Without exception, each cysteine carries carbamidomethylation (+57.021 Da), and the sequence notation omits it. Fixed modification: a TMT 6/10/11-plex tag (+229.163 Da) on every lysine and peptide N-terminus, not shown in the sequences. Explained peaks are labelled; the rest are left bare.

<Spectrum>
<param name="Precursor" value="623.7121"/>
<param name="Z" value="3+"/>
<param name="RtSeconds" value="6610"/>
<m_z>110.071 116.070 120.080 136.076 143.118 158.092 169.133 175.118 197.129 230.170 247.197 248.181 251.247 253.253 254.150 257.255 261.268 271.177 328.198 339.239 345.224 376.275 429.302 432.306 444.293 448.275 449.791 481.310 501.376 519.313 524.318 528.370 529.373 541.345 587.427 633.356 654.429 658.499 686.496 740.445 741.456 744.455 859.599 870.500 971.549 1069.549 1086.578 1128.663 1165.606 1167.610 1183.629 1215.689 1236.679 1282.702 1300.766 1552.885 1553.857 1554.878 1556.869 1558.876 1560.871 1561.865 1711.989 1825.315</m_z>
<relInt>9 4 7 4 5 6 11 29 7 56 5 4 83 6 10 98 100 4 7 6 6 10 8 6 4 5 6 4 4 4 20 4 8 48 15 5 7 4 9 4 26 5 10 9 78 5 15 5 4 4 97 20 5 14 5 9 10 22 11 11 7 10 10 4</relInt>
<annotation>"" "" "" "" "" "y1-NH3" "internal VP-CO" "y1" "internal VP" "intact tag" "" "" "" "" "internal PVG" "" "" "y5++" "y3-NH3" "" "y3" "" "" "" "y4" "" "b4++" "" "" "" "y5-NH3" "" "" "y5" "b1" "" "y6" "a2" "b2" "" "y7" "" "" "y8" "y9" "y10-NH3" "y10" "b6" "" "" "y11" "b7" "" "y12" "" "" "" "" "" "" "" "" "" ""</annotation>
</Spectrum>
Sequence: KVPDTESIPVGLR
Estimated confidence: 0.99
Modified residues: only the fixed ones
Elemental formula: C78[13C]8H147N19[15N]2O24
Error: +0.4 ppm
Backbone bonds with an ion: 11 of 12
Stretches of unproven order: G11-L12

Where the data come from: Sample from Mytilus galloprovincialis. Sample conditions: run type: fraction series; material: gills; mixed conditions: control, solvent control (acetone) and TDCPP 10 µg/L at 7 and 28 days; extract: high pH reversed-phase peptide fraction; fraction: fraction 6. The proteins were cleaved with trypsin. Instrument = LTQ Orbitrap Elite.